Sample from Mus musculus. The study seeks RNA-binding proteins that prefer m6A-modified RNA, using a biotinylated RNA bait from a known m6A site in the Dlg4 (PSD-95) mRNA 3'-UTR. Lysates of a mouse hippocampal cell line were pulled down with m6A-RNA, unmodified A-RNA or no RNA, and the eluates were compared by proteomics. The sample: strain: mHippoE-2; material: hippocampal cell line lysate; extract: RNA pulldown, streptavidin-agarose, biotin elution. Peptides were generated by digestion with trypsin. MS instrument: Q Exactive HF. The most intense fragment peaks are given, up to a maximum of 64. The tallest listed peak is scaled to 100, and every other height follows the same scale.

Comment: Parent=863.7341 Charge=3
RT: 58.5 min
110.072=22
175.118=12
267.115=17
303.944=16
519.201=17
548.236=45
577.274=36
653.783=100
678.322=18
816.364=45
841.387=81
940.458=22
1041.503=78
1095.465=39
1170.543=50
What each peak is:
| m/z | ion |
|---|---|
| 175.118 | y1 |
| 577.274 | y4 |
| 678.322 | y5 |
| 841.387 | y6 |
| 940.458 | y7 |
| 1041.503 | y8 |
| 1170.543 | y9 |
| 519.201 | b4 |
| 1095.465 | b9 |
| 548.236 | b9^2 |
| 653.783 | b11^2 |
| 816.364 | b14-H2O^2 |
| 267.115 | a2 |
| 110.072 | immonium H |
Interpretation: MYSHPLHNDPNLETVYTLC(+57.02)ER (confidence 0.99)
Mods: carbamidomethylation on C19 | Formula: C112H169N31O36S2 | Calculated mass: 2588.1788 Da | Error: +0.6 ppm | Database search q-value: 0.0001 | Precursor neutral mass: 2588.180 Da